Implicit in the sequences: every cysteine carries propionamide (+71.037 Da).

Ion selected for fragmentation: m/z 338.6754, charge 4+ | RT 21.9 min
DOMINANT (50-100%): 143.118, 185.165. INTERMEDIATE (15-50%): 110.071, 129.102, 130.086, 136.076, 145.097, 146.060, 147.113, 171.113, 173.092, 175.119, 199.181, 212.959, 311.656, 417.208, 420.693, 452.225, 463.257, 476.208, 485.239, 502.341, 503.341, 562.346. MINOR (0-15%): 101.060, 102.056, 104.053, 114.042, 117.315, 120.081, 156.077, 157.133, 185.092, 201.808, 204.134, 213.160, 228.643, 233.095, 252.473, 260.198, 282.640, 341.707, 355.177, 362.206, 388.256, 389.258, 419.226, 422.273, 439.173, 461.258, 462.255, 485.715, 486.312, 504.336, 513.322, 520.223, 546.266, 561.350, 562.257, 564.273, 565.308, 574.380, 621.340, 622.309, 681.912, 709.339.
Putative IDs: {"LVGLEMSHGSHGK": "99%"}
Chemical formula: C57H94N18O18S | Calculated mass: 1350.6714 Da | Cleavages seen: 7 of 12 | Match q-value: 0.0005 | Taxon: Bos taurus
Peak labels:
- 102.056: imm E
- 104.053: imm M
- 110.071: imm H
- 129.102: y1-H2O
- 130.086: y1-NH3
- 147.113: y1
- 185.165: a2
- 204.134: y2
- 213.160: b2
- 311.656: y6++
- 355.177: y7++
- 420.693: y8++
- 476.208: y9-H2O++
- 485.239: y5
- 622.309: y6
- 709.339: y7

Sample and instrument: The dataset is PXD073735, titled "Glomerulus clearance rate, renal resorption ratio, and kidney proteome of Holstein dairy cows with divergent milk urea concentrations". Organism: Bos taurus. Sample details: strain: German Holstein; material: kidney cortex and medulla; medium: total mixed ration, 15% crude protein. Proteolysis: trypsin. These spectra were measured on Q Exactive HF.